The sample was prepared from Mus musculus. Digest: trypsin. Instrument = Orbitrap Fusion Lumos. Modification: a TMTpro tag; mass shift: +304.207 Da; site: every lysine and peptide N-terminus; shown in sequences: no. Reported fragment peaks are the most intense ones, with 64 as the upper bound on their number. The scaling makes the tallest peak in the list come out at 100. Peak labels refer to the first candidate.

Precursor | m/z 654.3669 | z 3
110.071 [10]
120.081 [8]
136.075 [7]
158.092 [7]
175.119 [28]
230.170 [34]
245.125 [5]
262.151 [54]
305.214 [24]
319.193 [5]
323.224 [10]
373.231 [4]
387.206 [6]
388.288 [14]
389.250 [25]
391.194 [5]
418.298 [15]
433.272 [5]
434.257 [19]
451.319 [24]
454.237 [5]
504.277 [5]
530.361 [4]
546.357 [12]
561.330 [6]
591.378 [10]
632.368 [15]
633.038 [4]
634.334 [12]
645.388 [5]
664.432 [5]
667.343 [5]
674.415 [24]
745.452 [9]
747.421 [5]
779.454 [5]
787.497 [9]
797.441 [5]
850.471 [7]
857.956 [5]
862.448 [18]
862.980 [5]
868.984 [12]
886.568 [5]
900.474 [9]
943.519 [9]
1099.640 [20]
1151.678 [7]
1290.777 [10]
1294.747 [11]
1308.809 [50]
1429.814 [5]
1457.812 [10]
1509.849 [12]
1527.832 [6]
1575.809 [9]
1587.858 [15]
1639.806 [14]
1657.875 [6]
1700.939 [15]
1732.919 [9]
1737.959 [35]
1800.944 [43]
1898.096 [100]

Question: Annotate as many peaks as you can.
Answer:
175.119	y1+ +R
262.151	y2+ +S
391.194	y3+ +E
504.277	y4+ +L
667.343	y5+ +Y
1099.640	y6+ +K
1527.832	y10+
434.257	b1+ +E
634.334	b3+ +AE
747.421	b4+ +L
862.448	b5+ +D
1294.747	b6+ +K
1457.812	b7+ +Y
850.471	b9++ +LE
158.092	y1-NH3+
245.125	y2-NH3+
1429.814	a7+
136.075	Imm-Y
305.214	cleaved tag

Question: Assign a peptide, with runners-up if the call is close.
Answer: EAELDKYLESR 99%

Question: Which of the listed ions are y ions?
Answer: y1, y2, y3, y4, y5, y6 and y10.

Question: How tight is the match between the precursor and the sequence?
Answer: The mass error is +1.3 ppm, as the calculated m/z is 654.3660.